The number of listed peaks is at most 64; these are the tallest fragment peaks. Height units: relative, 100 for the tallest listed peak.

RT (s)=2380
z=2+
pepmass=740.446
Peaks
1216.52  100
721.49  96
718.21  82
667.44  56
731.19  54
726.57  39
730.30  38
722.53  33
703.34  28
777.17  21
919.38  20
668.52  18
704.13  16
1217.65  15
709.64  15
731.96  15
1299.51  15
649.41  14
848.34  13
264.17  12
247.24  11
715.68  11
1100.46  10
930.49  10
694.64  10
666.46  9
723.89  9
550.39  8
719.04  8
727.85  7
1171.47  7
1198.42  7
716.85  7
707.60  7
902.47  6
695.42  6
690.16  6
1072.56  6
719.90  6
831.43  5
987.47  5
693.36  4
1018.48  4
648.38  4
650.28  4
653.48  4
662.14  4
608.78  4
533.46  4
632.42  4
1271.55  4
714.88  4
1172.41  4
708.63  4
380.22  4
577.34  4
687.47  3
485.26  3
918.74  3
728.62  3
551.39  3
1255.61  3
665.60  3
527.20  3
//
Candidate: TR[+6.0201]PTVAAGAVGLAQR[+6.0201], probability 99%
Chemical formula: C50[13C]12H110N22O19
Calculated mass: 1478.8720 Da
Intensity explained: 39%
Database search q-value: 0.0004
Taxon: Mus musculus
Residues the ladder does not order: T1-R2, P3-T4, G8-A9
Peak annotations:
mz,ion
380.22,y3
550.39,y5
649.41,y6
777.17,y8
848.34,y9
919.38,y10
1018.48,y11
1216.52,y13
608.78,y13(2+)
264.17,b2
703.34,b7
930.49,b10
987.47,b11
1100.46,b12
1171.47,b13
1299.51,b14
1198.42,y13-18
1072.56,a12
1271.55,a14
731.19,parent-18(2+)
551.39,y5 M+1
650.28,y6 M+1
1172.41,b13 M+1
1217.65,y13 M+1

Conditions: Sampled organism(s): Mus musculus. Experimental condition: strain: TtT/GF; material: cultured cells; silac mix: vehicle (light) and SB431542 TGFβ receptor I inhibitor (heavy); fraction: fraction 24. Digestion: trypsin. Acquisition was done on LTQ Orbitrap. Expect fragment mass errors of up to 0.5 m/z.